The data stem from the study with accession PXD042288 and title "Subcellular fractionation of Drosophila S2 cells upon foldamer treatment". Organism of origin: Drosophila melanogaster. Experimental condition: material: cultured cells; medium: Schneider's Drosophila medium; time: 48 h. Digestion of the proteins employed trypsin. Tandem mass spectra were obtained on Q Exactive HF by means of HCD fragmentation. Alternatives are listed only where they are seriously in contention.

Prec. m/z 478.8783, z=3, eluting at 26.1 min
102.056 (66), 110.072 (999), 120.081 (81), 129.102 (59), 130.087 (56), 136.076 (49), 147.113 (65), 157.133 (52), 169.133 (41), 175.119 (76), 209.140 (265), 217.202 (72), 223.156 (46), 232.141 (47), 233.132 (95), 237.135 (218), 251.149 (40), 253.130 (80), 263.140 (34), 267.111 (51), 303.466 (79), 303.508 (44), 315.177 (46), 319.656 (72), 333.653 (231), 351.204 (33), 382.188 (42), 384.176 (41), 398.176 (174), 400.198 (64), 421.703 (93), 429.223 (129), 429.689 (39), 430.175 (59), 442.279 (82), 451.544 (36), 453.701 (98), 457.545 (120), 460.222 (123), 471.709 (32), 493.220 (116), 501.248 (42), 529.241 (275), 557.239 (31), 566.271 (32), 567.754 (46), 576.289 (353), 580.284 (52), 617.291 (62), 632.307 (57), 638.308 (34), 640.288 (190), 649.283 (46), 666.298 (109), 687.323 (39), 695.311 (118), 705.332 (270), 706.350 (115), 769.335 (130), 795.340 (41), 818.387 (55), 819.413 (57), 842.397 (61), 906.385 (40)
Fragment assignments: y_1 at 175.119 | y_2 at 232.141 | y_4 at 493.220 | y_5 at 640.288 | y_6 at 769.335 | y_7 at 906.385 | y_7²⁺ at 453.701 | y_10²⁺ at 649.283 | b_2 at 237.135 | b_3 at 400.198 | b_4 at 529.241 | b_5 at 666.298 | b_5²⁺ at 333.653 | b_6 at 795.340 | b_6²⁺ at 398.176 | b_7²⁺ at 471.709 | y_3-CH4SO at 315.177 | y_4-CH4SO at 429.223 | y_5-CH4SO at 576.289 | y_6-CH4SO at 705.332 | y_7-CH4SO at 842.397 | y_10-CH4SO²⁺ at 617.291 | b_3-H2O at 382.188 | a_2 at 209.140 | a_4 at 501.248 | a_5 at 638.308 | parent-CH4SO³⁺ at 457.545 | internal-VY at 263.140 | internal-EH at 267.111 | internal-YEH at 430.175 | imm E at 102.056 | imm H at 110.072 | imm F at 120.081 | imm Y at 136.076
Top hit: HVYEHEFNM[Oxidation]GR
Assignment confidence: 99%
Elemental formula: C62H87N19O19S | Mass error: -1.1 ppm | Bonds covered: 9 of 10 | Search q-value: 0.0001 | Source protein: Periodic tryptophan protein 1 homolog (nclb, A1Z8D0) | Position in protein: 404-414 | Protein's organism: Drosophila melanogaster | Order not fixed by the main ion series: N8-M9